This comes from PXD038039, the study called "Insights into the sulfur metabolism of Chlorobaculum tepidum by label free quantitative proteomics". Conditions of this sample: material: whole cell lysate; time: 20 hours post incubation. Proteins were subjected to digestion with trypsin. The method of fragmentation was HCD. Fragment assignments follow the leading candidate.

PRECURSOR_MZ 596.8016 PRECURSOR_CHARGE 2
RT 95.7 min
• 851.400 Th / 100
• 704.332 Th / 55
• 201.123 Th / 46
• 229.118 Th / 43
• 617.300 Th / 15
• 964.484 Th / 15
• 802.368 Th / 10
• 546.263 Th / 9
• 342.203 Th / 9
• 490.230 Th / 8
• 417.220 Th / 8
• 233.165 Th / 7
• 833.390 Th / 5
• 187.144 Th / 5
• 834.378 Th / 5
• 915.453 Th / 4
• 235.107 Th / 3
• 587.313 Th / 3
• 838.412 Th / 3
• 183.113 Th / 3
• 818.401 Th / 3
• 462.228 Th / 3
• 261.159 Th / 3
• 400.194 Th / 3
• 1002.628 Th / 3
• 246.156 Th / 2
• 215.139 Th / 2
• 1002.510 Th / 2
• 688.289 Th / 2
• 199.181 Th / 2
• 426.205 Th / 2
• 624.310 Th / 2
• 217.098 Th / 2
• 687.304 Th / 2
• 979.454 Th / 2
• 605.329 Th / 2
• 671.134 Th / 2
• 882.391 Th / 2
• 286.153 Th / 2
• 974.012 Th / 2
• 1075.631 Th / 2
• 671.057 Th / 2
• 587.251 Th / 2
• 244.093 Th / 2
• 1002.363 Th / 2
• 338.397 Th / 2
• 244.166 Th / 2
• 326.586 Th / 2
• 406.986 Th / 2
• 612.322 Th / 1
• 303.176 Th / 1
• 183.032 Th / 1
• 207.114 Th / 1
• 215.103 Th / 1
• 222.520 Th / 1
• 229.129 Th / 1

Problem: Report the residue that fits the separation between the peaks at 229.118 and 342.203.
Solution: The distance between the peaks is 113.085, which fits the residue mass of leucine or isoleucine (L/I), 113.084.

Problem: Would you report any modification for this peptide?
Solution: No reportable modification.

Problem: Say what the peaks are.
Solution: y2 +QR (303.176), y3 +N (417.220), y4 +E (546.263), y5 +A (617.300), y6 +S (704.332), y7 +F (851.400), y7 2+ (426.205), y8 +I (964.484), b2 +DL (229.118), b3 +I (342.203), y2-NH3 (286.153), y3-NH3 (400.194), y6-NH3 (687.304), y7-H2O (833.390), y7-NH3 (834.378), a2 (201.123), FS-CO internal (207.114), FS-H2O internal (217.098), IF-CO internal (233.165), FS internal (235.107), EN internal (244.093), IF internal (261.159)

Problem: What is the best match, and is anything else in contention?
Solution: DLIFSAENQR 0.99

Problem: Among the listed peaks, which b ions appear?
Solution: b2 and b3.

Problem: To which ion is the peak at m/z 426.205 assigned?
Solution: m/z 426.205 is assigned as y7 2+, that is, the last 7 residues (FSAENQR), charge 2+.

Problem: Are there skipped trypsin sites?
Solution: No missed cleavages.